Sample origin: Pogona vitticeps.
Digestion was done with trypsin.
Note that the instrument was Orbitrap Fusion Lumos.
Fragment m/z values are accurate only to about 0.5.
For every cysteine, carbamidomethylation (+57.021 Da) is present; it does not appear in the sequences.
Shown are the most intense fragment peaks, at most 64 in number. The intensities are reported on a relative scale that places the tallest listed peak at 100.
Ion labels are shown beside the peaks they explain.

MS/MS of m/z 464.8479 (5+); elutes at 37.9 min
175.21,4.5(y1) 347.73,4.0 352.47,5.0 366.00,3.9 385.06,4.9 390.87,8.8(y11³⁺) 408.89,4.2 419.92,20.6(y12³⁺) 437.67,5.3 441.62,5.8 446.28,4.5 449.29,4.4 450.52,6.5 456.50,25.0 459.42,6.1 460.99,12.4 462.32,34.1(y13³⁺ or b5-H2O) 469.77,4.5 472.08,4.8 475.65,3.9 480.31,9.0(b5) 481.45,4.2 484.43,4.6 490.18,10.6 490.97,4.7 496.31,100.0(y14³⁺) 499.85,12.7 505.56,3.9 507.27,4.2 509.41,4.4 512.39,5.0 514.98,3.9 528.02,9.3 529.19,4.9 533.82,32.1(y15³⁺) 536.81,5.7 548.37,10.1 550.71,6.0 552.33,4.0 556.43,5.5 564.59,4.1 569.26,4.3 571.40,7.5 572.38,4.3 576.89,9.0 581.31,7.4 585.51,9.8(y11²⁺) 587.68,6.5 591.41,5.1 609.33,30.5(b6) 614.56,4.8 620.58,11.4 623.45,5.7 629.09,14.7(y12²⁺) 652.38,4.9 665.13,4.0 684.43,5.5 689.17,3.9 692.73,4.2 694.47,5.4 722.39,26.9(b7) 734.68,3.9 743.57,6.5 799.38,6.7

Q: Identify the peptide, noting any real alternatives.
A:
#1 VDHGAEIITQSPGRSSVASPRR (confidence 99%)

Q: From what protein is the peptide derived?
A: Microtubule-associated protein (MAP2, A0A6J0SJ26), residues 1927 to 1948.

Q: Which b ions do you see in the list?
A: b5, b6 and b7.

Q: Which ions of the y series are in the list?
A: y1, y11, y12, y14 and y15.